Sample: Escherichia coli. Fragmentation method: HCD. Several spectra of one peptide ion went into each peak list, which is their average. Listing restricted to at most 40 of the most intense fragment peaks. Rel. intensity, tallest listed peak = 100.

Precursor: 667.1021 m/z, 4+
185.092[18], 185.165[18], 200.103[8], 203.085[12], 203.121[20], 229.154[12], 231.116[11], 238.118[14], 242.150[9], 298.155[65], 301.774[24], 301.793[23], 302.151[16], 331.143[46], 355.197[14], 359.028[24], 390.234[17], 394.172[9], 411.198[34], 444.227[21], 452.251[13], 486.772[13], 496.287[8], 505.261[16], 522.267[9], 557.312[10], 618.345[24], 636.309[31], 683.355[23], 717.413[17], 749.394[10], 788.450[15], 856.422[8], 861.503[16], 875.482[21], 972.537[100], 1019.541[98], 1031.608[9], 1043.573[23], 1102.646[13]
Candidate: MAQILDTTPQPAQNIAPSAVIDATAK 90%
PTMs: none
Monoisotopic mass: 2664.3793 Da
Protein match: UDP-3-O-(3-hydroxymyristoyl)glucosamine N-acyltransferase (lpxD, P21645)
Residues: 86-111
Taxon: Escherichia coli
Order not shown by the fragments: M1-A2, D6-I15, A23-K26
Fragment ions:
- 390.234: y4
- 505.261: y5
- 618.345: y6
- 717.413: y7
- 788.450: y8
- 875.482: y9
- 972.537: y10
- 486.772: y10²⁺
- 1043.573: y11
- 203.085: b2
- 331.143: b3
- 444.227: b4
- 557.312: b5
- 856.422: b8-H2O
- 355.197: PSAV internal
- 411.198: PAQN internal
- 522.267: PQPAQ internal
- 636.309: PQPAQN internal